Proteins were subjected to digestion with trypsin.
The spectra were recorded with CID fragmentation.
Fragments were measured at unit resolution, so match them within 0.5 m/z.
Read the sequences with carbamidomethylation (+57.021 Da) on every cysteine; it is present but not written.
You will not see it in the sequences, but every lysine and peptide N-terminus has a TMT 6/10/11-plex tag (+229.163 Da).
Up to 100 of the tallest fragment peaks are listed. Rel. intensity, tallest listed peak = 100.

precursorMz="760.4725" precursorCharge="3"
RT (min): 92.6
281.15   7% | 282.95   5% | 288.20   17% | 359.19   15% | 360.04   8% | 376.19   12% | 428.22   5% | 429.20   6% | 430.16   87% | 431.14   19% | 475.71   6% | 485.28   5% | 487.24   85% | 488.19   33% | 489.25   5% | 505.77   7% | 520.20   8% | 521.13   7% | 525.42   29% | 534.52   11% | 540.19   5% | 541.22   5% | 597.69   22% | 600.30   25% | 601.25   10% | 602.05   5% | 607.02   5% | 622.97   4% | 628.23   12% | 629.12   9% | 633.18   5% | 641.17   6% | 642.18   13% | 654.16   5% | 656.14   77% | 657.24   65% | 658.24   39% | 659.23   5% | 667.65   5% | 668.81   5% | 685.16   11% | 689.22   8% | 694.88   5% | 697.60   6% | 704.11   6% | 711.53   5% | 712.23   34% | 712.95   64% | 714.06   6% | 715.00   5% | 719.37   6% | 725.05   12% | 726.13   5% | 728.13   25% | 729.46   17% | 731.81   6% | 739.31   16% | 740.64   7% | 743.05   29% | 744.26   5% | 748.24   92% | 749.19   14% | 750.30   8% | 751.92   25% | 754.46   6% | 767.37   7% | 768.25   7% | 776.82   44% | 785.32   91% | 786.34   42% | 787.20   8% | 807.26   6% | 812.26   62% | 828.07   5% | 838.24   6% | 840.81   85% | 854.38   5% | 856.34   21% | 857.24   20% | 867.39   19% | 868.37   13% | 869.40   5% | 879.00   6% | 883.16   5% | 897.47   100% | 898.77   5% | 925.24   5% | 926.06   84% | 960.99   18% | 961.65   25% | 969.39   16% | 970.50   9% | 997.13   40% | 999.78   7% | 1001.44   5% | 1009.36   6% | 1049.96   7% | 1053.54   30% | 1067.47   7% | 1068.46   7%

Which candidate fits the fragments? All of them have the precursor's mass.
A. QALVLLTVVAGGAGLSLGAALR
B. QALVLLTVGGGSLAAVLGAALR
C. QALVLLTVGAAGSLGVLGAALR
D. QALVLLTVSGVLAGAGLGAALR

QALVLLTVSGVLAGAGLGAALR, option D. Compare the matched b and y ions: 16 for A, 16 for B, 15 for C and 23 for D.

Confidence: 0.99
Marked peaks: y2 = 288.20 | y3 = 359.19 | y4 = 430.16 | y5 = 487.24 | y6 = 600.30 | y9 = 785.32 | y10 = 856.34 | y11 = 969.39 | y12 = 1068.46 | y21++ = 961.65 | b2 = 429.20 | b6 = 867.39 | b12++ = 712.95 | b13++ = 748.24 | b14++ = 776.82 | b15++ = 812.26 | b16++ = 840.81 | b17++ = 897.47 | b19++ = 960.99 | b21++ = 1053.54 | y12++ or b8++ = 534.52 | b11++ or y15++ = 656.14 | y20++ or b18++ = 926.06 | y4 13C = 431.14 | y5 13C = 488.19 | y6 13C = 601.25 | y9 13C = 786.34 | b6 13C = 868.37 | y11 13C = 970.50